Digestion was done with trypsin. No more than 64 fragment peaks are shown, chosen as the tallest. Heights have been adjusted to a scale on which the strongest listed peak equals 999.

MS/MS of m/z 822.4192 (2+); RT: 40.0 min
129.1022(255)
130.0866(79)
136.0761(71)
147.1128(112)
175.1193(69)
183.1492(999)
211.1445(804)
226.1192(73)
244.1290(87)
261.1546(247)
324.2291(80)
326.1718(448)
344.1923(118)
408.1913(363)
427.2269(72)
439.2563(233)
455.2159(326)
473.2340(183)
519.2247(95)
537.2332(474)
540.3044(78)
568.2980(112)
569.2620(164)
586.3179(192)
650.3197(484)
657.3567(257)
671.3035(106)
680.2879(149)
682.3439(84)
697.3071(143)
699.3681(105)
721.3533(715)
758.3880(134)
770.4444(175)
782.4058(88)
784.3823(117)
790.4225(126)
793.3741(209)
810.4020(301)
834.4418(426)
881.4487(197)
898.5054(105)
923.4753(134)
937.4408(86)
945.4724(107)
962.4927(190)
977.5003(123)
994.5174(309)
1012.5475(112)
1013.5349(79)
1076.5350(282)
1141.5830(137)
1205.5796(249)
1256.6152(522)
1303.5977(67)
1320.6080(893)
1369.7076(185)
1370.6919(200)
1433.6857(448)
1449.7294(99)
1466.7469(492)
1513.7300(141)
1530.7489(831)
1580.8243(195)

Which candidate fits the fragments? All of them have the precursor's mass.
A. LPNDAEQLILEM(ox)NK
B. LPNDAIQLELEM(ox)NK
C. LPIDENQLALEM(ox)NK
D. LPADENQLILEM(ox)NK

C, i.e. LPIDENQLALEM(ox)NK. Matched b and y ions by option: 10 for A, 9 for B, 21 for C and 10 for D.

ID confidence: 99%
Explained peaks:
129.10: y1-H2O
130.09: y1-NH3
147.11: y1
183.15: a2
211.14: b2
244.13: y2-NH3
261.15: y2
324.23: b3
326.17: PID internal
344.19: y3-CH4SO
408.19: y3
427.23: NQLA internal
439.26: b4
455.22: PIDE internal
473.23: y8-NH3 2+
519.22: y4-H2O
537.23: y4
540.30: a5
568.30: b5
586.32: y5-CH4SO
650.32: y5
657.36: y6-CH4SO
682.34: b6
721.35: y6
770.44: y7-CH4SO
782.41: a7
790.42: precursor-CH4SO 2+
793.37: b7-NH3
810.40: b7
834.44: y7
898.51: y8-CH4SO
923.48: b8
945.47: y8-NH3
962.49: y8
977.50: b9-NH3
994.52: b9
1012.55: y9-CH4SO
1076.54: y9
1141.58: y10-CH4SO
1205.58: y10
1256.62: y11-CH4SO
1303.60: y11-NH3
1320.61: y11
1433.69: y12
1466.75: y13-CH4SO
1513.73: y13-NH3
1530.75: y13